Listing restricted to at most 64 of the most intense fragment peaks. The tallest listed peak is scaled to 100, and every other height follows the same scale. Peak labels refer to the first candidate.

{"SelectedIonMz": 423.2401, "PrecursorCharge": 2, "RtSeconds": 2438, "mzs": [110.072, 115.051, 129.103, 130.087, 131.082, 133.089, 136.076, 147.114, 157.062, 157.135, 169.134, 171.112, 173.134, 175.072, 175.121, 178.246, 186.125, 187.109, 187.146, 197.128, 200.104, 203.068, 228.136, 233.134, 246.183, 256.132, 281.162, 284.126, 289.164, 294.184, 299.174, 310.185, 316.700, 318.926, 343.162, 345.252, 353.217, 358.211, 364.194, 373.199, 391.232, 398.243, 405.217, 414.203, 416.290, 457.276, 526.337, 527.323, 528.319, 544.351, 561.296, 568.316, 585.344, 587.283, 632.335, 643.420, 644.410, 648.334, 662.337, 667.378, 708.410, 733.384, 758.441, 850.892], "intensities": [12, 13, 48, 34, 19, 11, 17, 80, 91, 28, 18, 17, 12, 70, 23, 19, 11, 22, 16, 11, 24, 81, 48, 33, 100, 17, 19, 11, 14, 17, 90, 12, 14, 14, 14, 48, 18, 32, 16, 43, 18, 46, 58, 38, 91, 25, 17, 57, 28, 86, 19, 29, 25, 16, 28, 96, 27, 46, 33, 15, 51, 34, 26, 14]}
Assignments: 147.114 = y(1) +K | 246.183 = y(2) +V | 345.252 = y(3) +V | 416.290 = y(4) +A | 544.351 = y(5) +Q | 643.420 = y(6) +V | 758.441 = y(7) +D | 203.068 = b(2) +SD | 129.103 = y(1)-H2O | 130.087 = y(1)-NH3 | 527.323 = y(5)-NH3 | 284.126 = b(3)-H2O | 175.072 = a(2) | 299.174 = internal-VQA | 343.162 = internal-DVQ | 398.243 = internal-VQAV | 414.203 = internal-DVQA
Peptide: SDVQAVVK
Match confidence: confident, 99%
Molecular formula: C36H64N10O13 | Source protein: DNA replication licensing factor MCM3 (mcm-3, Q9XVR7) | Stretches of unproven order: none

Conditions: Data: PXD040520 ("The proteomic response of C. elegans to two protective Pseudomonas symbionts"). Taxon: Caenorhabditis elegans. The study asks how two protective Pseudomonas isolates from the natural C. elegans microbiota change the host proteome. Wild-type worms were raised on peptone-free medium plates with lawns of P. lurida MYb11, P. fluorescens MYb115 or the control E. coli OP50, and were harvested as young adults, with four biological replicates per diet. Conditions of this sample: material: whole body; genotype: wild type; treatment: Pseudomonas lurida MYb11; time: 12 h post L4 (young adult); medium: peptone-free medium plates. Protease for the digest: trypsin. Instrument and fragmentation method: Orbitrap Fusion Lumos, HCD.